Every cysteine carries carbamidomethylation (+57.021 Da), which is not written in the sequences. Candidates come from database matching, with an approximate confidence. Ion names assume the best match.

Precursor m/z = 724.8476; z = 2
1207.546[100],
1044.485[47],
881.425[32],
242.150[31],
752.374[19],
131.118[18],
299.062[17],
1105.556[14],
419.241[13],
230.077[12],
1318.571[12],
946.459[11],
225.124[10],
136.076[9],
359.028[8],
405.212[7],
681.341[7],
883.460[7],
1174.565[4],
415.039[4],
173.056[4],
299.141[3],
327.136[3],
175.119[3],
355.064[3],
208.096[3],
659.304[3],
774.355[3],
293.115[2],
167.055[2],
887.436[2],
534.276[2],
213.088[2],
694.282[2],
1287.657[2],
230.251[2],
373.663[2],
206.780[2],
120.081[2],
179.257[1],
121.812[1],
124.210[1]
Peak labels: 120.081: imm F, 136.076: imm Y, 175.119: y1, 225.124: b2-NH3, 242.150: b2, 293.115: internal-YE, 299.141: internal-YY-CO, 327.136: internal-YY, 405.212: b3, 419.241: y3, 534.276: y4, 659.304: y10-H2O++, 681.341: y5, 752.374: y6, 881.425: y7, 1044.485: y8, 1207.546: y9, 1318.571: y10-NH3
Possible sequences:
  LQYYEAFDLMR (prob. 0.99)
Mods: none
Chemical formula: C67H97N15O19S
Calculated mass: 1447.6806 Da
Order not fixed by the main ion series: L1-Q2, L9-M10

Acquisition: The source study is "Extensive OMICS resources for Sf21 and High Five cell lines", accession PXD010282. The study covers Spodoptera frugiperda and Trichoplusia ni. Conditions of this sample: strain: High Five; material: cells; extract: tryptic peptides, high pH reversed-phase prefractionated; method: MaxQuant Andromeda peak list, HCD FTMS. Proteins were subjected to digestion with trypsin. Peaks come from MaxQuant's processed lists, in which most multiply charged fragments are given as 1+.